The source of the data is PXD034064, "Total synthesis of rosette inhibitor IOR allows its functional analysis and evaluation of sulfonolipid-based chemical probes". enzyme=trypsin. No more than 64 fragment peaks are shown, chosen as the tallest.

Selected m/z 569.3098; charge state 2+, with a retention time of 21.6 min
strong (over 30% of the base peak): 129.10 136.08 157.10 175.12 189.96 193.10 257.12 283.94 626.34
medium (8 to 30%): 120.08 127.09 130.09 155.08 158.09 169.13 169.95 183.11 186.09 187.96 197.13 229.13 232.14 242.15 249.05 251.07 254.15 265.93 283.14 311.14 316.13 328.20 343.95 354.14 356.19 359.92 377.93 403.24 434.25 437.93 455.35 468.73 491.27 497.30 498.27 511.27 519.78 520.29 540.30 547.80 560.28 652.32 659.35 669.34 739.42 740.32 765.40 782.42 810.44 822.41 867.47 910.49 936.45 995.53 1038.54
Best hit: VGAGAIEHK[Carbamyl]GR [90%]
Molecular formula: C47H80N18O15
Mass error: -0.0 ppm
Explained intensity: 36%
Backbone bonds with an ion: 9 of 10
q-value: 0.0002
From protein: Glycogen debranching enzyme (PTSG_10237, F2UQQ0)
Location: 152-162
Observed mass: 1136.605 Da
Residues whose order the peaks leave open: G4-A5
Ions assigned: 129.10 a2+, 157.10 b2+, 158.09 y1-NH3+, 175.12 y1+, 186.09 int. GAG, 232.14 y2+, 242.15 int. GAI, 257.12 int. GAGA, 328.20 a5+, 356.19 b5+, 403.24 y3+, 491.27 y9++, 519.78 y10++, 540.30 y4+, 652.32 y5-NH3+, 669.34 y5+, 765.40 y6-NH3+, 782.42 y6+, 910.49 y8+, 1038.54 y10+